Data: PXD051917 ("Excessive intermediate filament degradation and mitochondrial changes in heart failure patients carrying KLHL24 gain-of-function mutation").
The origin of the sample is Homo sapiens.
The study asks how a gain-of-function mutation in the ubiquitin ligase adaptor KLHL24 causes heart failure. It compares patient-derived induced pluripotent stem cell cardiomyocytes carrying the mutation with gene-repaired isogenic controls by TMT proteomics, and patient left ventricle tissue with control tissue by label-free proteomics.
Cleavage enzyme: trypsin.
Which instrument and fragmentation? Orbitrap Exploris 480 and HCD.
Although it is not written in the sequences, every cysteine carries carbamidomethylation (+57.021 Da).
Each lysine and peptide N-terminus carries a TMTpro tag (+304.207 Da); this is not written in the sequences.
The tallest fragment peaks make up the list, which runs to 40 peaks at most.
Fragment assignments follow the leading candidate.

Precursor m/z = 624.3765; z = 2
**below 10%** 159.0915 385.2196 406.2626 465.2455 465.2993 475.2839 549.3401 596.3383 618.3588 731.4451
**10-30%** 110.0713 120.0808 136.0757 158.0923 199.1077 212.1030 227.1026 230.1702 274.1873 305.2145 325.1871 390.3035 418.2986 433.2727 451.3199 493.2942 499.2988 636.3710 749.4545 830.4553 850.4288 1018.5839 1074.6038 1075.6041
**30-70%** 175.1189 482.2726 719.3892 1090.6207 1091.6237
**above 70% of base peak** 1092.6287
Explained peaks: 158.0923 [y1-NH3], 175.1189 [y1], 305.2145 [intact tag], 325.1871 [internal IPN], 385.2196 [y3-NH3], 390.3035 [a1], 418.2986 [b1], 482.2726 [y4-NH3], 499.2988 [y4], 549.3401 [b2], 618.3588 [b3-H2O], 636.3710 [b3], 731.4451 [b4-H2O], 749.4545 [b4], 830.4553 [y7]
Best candidate: IMSIPNLR
Match confidence: 0.99
Lower-ranked matches: none close
Chemical formula: C49[13C]7H99N13[15N]2O14S
Monoisotopic mass: 1246.7392 Da
Bond coverage: 5 of 7
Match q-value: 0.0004
Protein: Dynactin subunit 4 (DCTN4, Q9UJW0)
Position in protein: 311-318
Taxon: Homo sapiens
Observed mass: 1246.738 Da